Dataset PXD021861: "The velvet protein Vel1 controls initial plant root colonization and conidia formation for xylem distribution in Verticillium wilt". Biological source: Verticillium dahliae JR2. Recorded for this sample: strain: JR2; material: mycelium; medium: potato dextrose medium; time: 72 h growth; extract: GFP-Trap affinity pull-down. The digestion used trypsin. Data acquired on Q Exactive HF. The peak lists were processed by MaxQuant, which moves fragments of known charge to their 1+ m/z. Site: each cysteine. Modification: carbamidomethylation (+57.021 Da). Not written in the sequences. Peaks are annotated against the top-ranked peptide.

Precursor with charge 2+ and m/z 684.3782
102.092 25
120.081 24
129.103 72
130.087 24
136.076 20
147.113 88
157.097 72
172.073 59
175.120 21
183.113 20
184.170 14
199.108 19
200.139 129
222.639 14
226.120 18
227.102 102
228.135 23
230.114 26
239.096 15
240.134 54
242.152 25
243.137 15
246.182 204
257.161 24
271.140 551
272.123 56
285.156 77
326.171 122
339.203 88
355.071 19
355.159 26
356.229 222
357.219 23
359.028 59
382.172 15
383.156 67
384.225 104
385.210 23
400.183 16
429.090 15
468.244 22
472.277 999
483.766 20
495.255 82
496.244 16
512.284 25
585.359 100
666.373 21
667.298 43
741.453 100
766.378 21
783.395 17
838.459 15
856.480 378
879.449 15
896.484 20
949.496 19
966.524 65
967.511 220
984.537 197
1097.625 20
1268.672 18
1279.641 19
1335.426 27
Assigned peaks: 147.113 = y1 +K | 246.182 = y2 +V | 472.277 = y4 +PE | 585.359 = y5 +I | 741.453 = y7 +GV | 856.480 = y8 +N[Deamidated] | 984.537 = y9 +Q | 1097.625 = y10 +I | 157.097 = b2 +VG | 271.140 = b3 +N | 384.225 = b4 +I | 512.284 = b5 +Q | 783.395 = b8 +N[Deamidated]GV | 896.484 = b9 +I | 130.087 = y1-NH3 | 966.524 = y9-H2O | 967.511 = y9-NH3 | 483.766 = y9-H2O(2+) | 495.255 = b5-NH3 | 766.378 = b8-NH3 | 129.103 = a2 | 356.229 = a4 | 172.073 = internal GN | 199.108 = internal PE-CO | 200.139 = internal NI-CO | 227.102 = internal PE | 228.135 = internal NI | 242.152 = internal IQ | 272.123 = internal N[Deamidated]GV | 285.156 = internal GNI | 326.171 = internal PEV | 385.210 = internal N[Deamidated]GVI | 400.183 = internal QN[Deamidated]GV
Match: VGNIQN[Deamidated]GVIPEVK
Confidence: 0.99
Lower-ranked matches: none
Monoisotopic mass: 1366.7456 Da
Error: -2.8 ppm
Bonds covered: 9 of 12
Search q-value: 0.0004
Neutral mass: 1366.742 Da